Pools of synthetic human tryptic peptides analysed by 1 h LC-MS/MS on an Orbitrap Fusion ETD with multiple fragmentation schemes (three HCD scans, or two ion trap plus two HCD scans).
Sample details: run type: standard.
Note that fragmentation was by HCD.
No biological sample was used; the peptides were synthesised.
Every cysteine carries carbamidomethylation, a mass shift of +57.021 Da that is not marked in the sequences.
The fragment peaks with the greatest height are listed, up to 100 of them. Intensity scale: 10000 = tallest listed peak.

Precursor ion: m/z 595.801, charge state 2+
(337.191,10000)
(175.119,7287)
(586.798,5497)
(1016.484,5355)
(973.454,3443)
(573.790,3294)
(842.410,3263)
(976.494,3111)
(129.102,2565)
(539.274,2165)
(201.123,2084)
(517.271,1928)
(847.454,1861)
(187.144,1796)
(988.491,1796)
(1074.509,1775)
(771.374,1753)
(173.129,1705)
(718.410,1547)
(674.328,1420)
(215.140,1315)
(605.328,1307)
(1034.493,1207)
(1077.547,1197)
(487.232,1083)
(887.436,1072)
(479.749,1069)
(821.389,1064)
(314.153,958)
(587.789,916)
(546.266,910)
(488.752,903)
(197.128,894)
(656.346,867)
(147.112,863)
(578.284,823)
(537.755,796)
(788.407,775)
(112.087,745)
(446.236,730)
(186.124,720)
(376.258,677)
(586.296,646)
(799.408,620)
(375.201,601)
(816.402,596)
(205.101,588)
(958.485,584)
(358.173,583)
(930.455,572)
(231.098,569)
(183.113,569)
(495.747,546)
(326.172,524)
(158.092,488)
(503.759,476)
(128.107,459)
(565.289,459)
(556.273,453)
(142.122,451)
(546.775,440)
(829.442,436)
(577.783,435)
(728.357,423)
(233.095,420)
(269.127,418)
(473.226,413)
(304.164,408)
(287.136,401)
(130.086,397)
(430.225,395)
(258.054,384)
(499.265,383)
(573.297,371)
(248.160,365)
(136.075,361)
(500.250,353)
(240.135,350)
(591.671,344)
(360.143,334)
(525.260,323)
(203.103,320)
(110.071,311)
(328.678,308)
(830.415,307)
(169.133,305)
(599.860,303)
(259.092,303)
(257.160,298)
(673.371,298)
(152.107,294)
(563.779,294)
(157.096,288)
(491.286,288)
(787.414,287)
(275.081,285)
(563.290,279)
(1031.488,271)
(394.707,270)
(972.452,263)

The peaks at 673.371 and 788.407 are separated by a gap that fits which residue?
The observed gap, 115.036, agrees with the residue mass of aspartate (D), 115.027.

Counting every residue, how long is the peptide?
Number of residues: 11.

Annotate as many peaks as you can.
{"imm R-NH3": 112.087, "y1-NH3": 158.092, "a2": 173.129, "y1": 175.119, "b2-H2O": 183.113, "b2": 201.123, "int(TM-CO)": 205.101, "int(TM)": 233.095, "y2-NH3": 287.136, "y2": 304.164, "b3-H2O": 314.153, "y6-NH3++": 328.678, "y6++": 337.191, "y3-NH3": 358.173, "y3": 375.201, "y7++": 394.707, "y8++": 430.225, "y4": 446.236, "y9-NH3++": 487.232, "y9++": 495.747, "y5-H2O": 499.265, "y5-NH3": 500.250, "y5": 517.271, "y10-NH3++": 537.755, "y10++": 546.266, "precursor-H2O++": 586.798, "y6-NH3": 656.346, "y6": 673.371, "b6": 674.328, "y7-NH3": 771.374, "y7": 788.407, "b8": 816.402, "y8-NH3": 842.410, "b9": 887.436, "y9-H2O": 972.452, "y9-NH3": 973.454, "a10": 988.491, "b10": 1016.484, "y10-NH3": 1074.509}

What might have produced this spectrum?
VTMADRAAAER
Confidence: 99%